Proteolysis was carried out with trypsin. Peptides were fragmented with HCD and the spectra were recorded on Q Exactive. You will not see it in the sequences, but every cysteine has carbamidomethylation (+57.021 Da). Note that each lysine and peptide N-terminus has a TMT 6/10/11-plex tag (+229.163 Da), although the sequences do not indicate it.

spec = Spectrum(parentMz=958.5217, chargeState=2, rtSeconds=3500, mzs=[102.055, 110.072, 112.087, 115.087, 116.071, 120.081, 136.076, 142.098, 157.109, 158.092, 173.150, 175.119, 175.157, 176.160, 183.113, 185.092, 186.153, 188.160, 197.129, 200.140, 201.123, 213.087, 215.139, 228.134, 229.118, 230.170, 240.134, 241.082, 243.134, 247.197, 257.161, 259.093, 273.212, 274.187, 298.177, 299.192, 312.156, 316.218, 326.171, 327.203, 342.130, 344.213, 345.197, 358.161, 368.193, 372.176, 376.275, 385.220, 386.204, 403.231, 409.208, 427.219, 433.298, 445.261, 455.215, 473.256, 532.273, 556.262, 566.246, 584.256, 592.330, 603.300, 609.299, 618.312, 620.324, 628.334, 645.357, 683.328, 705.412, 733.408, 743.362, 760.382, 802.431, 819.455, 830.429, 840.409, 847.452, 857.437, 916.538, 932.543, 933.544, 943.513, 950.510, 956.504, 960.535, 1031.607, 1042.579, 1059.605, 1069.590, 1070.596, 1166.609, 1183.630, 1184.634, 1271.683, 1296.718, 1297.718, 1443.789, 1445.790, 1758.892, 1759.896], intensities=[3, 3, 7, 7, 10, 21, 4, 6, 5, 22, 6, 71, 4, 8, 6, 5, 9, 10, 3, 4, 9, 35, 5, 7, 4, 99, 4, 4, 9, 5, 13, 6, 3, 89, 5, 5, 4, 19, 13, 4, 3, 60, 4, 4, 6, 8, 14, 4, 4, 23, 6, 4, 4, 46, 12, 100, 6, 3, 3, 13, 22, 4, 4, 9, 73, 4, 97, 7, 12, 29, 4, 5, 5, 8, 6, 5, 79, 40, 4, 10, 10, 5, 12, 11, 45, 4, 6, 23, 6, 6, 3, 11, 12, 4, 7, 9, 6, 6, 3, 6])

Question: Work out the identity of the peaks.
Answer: y1 +R = 175.119, y2 +V = 274.187, y3 +E = 403.231, y4 +E = 532.273, y5 +I = 645.357, y6 +D = 760.382, y7 +P = 857.437, y8 +V = 956.504, y9 +L = 1069.590, y10 +N = 1183.630, y11 +L = 1296.718, y12 +F = 1443.789, b1 +N = 344.213, b2 +E = 473.256, b3 +F = 620.324, b4 +L = 733.408, b5 +N = 847.452, b6 +L = 960.535, b7 +V = 1059.605, b9 +PD = 1271.683, y1-18 = 157.109, y1-17 = 158.092, y2-17 = 257.161, y3-18 = 385.220, y3-17 = 386.204, y5-17 = 628.334, y6-17 = 743.362, y7-17 = 840.409, y10-17 = 1166.609, b3-17 = 603.300, b5-17 = 830.429, b6-17 = 943.513, b7-17 = 1042.579, a1 = 316.218, a2 = 445.261, a4 = 705.412, a5 = 819.455, a6 = 932.543, a7 = 1031.607, internal PD-28 = 185.092, internal VP = 197.129, internal LN-28 = 200.140, internal DI-28 = 201.123, internal PD = 213.087, internal IE-28 = 215.139, internal LN = 228.134, internal DI = 229.118, internal EE-18 = 241.082, internal IE = 243.134, internal EE = 259.093, internal VPD = 312.156, internal PDI = 326.171, internal NLV = 327.203, internal DIE = 358.161, internal IEE = 372.176, internal PDIE = 455.215, internal PDIEE = 584.256, internal PDIEEV = 683.328, Imm-E = 102.055, Imm-R-17 = 112.087, Imm-F = 120.081, intact tag = 230.170, a6 iso1 = 933.544, y9 iso1 = 1070.596, y10 iso1 = 1184.634, y11 iso1 = 1297.718

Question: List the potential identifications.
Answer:
* NEFLNLVPDIEEVR	near certain, 99%

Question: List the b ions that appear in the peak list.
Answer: b1, b2, b3, b4, b5, b6, b7 and b9.

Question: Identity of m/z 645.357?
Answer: You are looking at y5 at m/z 645.357, which corresponds to the last 5 residues (IEEVR), charge 1+.